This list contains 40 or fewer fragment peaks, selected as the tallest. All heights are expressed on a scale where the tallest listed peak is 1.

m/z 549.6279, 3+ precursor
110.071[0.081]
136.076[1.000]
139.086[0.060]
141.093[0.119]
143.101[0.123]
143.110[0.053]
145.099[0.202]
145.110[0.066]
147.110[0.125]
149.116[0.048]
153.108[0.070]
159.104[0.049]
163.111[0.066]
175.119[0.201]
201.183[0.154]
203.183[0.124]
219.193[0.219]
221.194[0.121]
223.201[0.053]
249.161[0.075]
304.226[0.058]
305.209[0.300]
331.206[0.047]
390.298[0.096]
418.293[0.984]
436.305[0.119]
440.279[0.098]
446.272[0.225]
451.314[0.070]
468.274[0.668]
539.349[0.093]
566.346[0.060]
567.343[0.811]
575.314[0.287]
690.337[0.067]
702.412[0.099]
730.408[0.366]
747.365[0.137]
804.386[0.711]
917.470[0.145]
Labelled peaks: 175.119 [y1] | 446.272 [y4] | 575.314 [y5] | 690.337 [y6] | 747.365 [y7] | 804.386 [y8] | 917.470 [y9] | 468.274 [b1] | 567.343 [b2] | 730.408 [b3] | 440.279 [a1] | 539.349 [a2] | 702.412 [a3] | 136.076 [Y immonium]
Leading candidate: (itraq8)-YVYLGGDEGTLR [0.99]
PTMs: an iTRAQ 8-plex tag on the N-terminus
Calculated monoisotopic mass: 1645.8618 Da
Matched intensity: 58%
Bonds covered: 9 of 11
Precursor neutral mass: 1645.862 Da

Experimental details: The biological source of the sample is Penaeus vannamei. Sample details: material: hepatopancreas; treatment: white spot syndrome virus infection; time: 12 h post infection. Protease used: trypsin. The instrument in this experiment was Q Exactive HF.